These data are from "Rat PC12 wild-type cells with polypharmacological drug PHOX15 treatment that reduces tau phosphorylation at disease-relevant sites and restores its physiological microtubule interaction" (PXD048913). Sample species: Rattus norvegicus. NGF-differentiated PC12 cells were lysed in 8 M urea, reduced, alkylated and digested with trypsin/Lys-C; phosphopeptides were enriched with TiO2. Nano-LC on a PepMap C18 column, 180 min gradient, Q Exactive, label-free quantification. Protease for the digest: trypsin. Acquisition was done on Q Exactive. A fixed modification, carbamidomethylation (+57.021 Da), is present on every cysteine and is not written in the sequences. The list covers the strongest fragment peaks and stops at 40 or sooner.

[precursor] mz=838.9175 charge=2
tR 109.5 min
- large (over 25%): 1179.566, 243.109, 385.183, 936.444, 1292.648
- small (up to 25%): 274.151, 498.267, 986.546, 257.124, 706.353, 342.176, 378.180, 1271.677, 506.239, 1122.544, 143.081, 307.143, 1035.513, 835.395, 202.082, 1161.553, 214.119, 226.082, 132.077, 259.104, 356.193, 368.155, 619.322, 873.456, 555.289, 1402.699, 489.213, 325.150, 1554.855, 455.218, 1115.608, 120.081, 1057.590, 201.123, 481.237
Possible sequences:
1. (carb)-VNQIGSVTESLQACK	moderate, 75%
2. (carb)-VNQIGSVTESIQACK	very low, 5%
The I/L forms fit the peaks equally well.
Fragment annotation, taking the likeliest candidate:
- 307.14: y_2
- 378.18: y_3
- 506.24: y_4
- 619.32: y_5
- 706.35: y_6
- 835.40: y_7
- 936.44: y_8
- 1035.51: y_9
- 1122.54: y_10
- 1179.57: y_11
- 1292.65: y_12
- 143.08: b_1
- 257.12: b_2
- 385.18: b_3
- 498.27: b_4
- 555.29: b_5
- 489.21: y_4-NH3
- 1161.55: y_11-H2O
- 1402.70: y_13-H2O
- 368.16: b_3-NH3
- 481.24: b_4-NH3
- 201.12: int(VT)
- 243.11: int(NQ)
- 356.19: int(NQI)